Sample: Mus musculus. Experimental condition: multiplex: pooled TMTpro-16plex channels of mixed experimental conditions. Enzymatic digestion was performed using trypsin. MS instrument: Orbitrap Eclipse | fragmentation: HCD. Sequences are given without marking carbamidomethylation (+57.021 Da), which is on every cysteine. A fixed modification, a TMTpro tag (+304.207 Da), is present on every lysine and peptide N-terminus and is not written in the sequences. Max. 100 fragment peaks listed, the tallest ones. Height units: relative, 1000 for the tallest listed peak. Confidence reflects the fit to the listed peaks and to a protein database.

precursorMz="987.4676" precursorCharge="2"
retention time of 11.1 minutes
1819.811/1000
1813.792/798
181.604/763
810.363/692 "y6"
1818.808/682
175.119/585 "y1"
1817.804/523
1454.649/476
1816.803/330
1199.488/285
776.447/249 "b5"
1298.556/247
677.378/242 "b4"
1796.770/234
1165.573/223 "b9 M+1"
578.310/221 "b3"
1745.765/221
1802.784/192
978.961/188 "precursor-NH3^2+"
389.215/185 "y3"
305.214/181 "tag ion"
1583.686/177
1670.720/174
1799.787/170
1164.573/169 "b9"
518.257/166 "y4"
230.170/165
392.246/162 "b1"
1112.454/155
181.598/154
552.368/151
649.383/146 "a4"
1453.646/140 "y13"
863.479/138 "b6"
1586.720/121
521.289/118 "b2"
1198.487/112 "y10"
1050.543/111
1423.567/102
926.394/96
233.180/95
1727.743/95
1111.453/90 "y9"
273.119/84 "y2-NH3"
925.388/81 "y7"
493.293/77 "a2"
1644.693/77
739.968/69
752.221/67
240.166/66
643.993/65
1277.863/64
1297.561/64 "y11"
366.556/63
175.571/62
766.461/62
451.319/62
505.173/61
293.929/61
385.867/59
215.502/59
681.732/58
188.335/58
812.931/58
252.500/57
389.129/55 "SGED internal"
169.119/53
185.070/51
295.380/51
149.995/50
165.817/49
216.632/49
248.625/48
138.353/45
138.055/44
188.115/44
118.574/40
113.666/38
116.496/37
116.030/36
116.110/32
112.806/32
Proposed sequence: SEGVVSGEDYEEVDR, firm, 99%
PTMs: only the fixed ones | Molecular formula: C76[13C]7H129N19[15N]2O34 | Calculated mass: 1972.9186 Da | Precursor error: +1.0 ppm | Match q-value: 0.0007 | Neutral mass: 1972.921 Da | Order taken from the database: G7-E8, Y10-E11, V13-D14